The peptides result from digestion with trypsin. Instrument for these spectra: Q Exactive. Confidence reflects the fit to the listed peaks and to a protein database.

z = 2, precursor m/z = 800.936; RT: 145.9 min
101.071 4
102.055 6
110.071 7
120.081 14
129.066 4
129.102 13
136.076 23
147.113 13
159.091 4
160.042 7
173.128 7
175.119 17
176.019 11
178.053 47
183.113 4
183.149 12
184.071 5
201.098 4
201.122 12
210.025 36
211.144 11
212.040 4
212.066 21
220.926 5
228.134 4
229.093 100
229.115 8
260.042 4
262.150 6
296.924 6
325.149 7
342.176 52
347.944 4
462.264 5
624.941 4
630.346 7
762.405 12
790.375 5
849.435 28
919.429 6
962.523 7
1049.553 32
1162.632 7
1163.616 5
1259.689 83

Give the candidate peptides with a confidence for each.
NNLPISISSNVSISR, very likely, 95%

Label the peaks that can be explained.
173.128,internal IS-CO
175.119,y1
183.113,internal IS-H2O
183.149,internal LP-CO
201.098,a2
201.122,internal IS
211.144,internal LP
212.066,b2-NH3
228.134,internal NL
229.093,b2
262.150,y2
325.149,b3-NH3
342.176,b3
462.264,y4
630.346,y12(2+)
762.405,y7
849.435,y8
962.523,y9
1049.553,y10
1162.632,y11
1259.689,y12